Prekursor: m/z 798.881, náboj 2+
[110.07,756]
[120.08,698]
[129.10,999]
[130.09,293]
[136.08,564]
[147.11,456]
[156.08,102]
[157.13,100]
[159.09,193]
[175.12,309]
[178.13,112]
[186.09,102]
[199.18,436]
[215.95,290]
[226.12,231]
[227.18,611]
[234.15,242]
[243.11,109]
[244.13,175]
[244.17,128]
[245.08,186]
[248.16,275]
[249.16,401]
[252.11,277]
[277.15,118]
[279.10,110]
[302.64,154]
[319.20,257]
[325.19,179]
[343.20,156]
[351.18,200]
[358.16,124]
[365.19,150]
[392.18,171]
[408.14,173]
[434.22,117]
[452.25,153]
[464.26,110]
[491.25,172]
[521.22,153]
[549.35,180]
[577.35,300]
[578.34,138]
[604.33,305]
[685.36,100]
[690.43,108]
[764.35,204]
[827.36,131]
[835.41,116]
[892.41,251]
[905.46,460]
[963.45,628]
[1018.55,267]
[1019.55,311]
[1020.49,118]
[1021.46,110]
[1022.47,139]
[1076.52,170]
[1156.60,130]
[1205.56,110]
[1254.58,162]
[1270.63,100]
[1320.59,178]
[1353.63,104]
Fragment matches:
147.11: y1
234.15: y2
452.25: y4
827.36: y7
1254.58: y11
1353.63: y12
244.13: b2
343.20: b3
129.10: y1-H2O
130.09: y1-NH3
226.12: b2-H2O
325.19: b3-H2O
120.08: Imm-F
Suggested sequence: DKVNAEIEMDFASK [0.90]; or IYDEIAQC(+57.02)GIQMR [0.05]
Different peptides fit this precursor.
Elemental formula: C68H109N17O25S | Monoisotopic mass: 1595.7501 Da | Bond coverage: 6 of 13 | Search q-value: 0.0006 | Protein: adenylate cyclase (EmuJ_001004700, A0A068YG79) | Order not fixed by the main ion series: D1-K2, N4-I7, E8-D10, F11-A12
Likely interfering peptide: ILVNHIATELGDATK, charge 2, m/z 797.94; its peaks: b2 227.18, y2 248.16, y5 491.25, b5 577.35, b6 690.43, y9 905.46, y10 1018.55

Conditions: The analysed material came from Echinococcus multilocularis. Sample conditions: material: metacestode vesicle tissue; method: nanoLC C18, Q Exactive, data-dependent label-free. Proteins were subjected to digestion with trypsin. Precursor fragmentation: HCD.